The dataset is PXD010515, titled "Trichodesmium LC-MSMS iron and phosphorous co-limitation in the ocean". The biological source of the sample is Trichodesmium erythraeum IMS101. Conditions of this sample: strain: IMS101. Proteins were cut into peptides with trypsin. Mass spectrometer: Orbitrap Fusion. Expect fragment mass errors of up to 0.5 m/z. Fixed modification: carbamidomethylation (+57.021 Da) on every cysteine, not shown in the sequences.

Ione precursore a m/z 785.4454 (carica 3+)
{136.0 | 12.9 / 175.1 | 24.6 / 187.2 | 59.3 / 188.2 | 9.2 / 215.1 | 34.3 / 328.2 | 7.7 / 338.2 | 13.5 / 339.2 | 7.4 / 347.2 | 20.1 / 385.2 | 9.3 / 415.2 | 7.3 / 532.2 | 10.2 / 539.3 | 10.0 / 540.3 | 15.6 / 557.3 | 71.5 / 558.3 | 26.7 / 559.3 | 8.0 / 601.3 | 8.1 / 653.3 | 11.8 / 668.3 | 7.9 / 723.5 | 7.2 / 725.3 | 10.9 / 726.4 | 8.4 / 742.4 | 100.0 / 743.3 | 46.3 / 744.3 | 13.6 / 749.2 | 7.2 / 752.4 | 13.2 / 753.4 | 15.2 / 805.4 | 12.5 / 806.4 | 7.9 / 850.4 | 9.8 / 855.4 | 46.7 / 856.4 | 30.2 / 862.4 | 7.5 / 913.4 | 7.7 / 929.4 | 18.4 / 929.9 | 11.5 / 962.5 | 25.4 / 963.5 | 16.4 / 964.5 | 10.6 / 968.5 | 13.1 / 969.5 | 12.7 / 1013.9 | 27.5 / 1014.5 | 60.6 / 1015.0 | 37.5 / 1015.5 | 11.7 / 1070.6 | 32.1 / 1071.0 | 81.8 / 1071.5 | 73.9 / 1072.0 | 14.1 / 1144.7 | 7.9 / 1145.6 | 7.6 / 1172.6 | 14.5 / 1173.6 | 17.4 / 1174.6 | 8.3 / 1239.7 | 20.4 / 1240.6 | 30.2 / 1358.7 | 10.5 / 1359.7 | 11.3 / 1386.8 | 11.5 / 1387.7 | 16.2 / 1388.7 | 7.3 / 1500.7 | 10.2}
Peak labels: 175.1 (y1), 347.2 (y3), 557.3 (y5), 742.4 (y7), 855.4 (y8), 968.5 (y9), 1172.6 (y11), 929.4 (y18++), 1014.5 (y20++), 1071.0 (y21++), 215.1 (b2), 328.2 (b3), 385.2 (b4), 850.4 (b8), 1239.7 (b13), 1386.8 (b14), 540.3 (y5-NH3), 668.3 (y6-NH3), 725.3 (y7-NH3), 187.2 (a2), 539.3 (y5-H2O or b11-H2O++), 558.3 (y5 M+1), 743.3 (y7 M+1), 856.4 (y8 M+1)
Best match: TLLGIVRPTSGSGFLLGQPIGDR
ID confidence: 0.99
Runners-up: none found
Modified residues: none
Elemental formula: C105H176N30O31
Monoisotopic mass: 2353.3118 Da
Error: +1.1 ppm
Matched intensity: 56%
Bond coverage: 13 of 22
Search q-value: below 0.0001
Source protein: ABC transporter related (Tery_4399, Q10WI7)